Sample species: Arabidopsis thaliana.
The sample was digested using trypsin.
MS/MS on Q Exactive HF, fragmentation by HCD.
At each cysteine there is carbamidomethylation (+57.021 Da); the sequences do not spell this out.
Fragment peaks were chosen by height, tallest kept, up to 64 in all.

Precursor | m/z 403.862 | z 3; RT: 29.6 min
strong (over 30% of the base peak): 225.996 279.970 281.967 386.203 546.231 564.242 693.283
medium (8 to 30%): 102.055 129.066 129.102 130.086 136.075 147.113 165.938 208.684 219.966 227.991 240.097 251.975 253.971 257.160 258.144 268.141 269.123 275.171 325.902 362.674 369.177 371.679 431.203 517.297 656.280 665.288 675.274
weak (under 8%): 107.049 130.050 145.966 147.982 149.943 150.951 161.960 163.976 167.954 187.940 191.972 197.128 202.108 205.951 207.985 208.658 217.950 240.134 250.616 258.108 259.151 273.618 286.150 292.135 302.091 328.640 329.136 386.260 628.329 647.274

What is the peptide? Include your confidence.
ERYDEIEQK - 99%

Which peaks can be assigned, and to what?
ion	m/z
a1+	102.055
y1-H2O+	129.102
y1-NH3+	130.086
Y immonium	136.075
y1+	147.113
EQ-H2O internal	240.097
y2-H2O+	257.160
EQ internal	258.108
y2-NH3+	258.144
y4++	259.151
b2-H2O+	268.141
b2-NH3+	269.123
b4-H2O++	273.618
y2+	275.171
b2+	286.150
y3-H2O+	386.203
b3-H2O+	431.203
y4+	517.297
b4-H2O+	546.231
b4+	564.242
y5-H2O+	628.329
a5+	665.288
b5-H2O+	675.274
b5+	693.283

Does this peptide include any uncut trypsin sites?
1, located after R2.